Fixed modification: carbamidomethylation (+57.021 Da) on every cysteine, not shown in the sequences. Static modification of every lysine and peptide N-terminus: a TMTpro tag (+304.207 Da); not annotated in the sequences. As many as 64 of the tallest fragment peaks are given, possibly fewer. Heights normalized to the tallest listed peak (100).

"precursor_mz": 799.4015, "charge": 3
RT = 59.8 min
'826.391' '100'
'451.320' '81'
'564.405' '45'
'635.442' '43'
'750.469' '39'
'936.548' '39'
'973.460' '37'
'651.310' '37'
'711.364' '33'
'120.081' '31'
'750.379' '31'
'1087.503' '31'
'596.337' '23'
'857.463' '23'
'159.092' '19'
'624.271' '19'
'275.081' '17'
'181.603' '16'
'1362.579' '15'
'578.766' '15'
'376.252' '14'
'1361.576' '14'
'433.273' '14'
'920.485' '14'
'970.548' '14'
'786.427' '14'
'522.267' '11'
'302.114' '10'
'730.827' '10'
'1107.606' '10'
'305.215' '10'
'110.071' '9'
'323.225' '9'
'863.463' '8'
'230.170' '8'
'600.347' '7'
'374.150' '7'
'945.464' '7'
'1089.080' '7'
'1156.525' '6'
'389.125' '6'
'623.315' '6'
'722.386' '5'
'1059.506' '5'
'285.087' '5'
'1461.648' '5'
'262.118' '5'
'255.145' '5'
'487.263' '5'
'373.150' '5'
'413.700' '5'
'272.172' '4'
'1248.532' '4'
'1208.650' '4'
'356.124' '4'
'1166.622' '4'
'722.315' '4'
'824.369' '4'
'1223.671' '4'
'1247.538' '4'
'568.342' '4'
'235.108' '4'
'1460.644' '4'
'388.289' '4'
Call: AGYDDFNCNVWDALK
Probability correct: 0.99
Lower-ranked matches: -
Theoretical neutral mass: 2395.1764 Da
Observed mass: 2395.183 Da
Termini: one end was not made by the enzyme
Marked peaks: 451.320 = y1, 564.405 = y2, 635.442 = y3, 750.469 = y4, 936.548 = y5, 376.252 = b1, 433.273 = b2, 596.337 = b3, 711.364 = b4, 826.391 = b5, 973.460 = b6, 1087.503 = b7, 1247.538 = b8, 1361.576 = b9, 1460.644 = b10, 568.342 = a3, 945.464 = a6, 1059.506 = a7, 262.118 = int. FN, 275.081 = int. NC, 302.114 = int. WD, 373.150 = int. WDA, 374.150 = int. CNV, 389.125 = int. NCN, 120.081 = immonium F, 159.092 = immonium W, 305.215 = tag ion, 1248.532 = b8 M+1, 1362.579 = b9 M+1, 1461.648 = b10 M+1

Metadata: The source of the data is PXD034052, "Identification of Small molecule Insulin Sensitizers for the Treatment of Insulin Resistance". organism=Mus musculus. Conditions of this sample: multiplex: pooled TMTpro-16plex channels of mixed experimental conditions. Enzyme: trypsin. Instrument: Orbitrap Eclipse (fragmentation by HCD).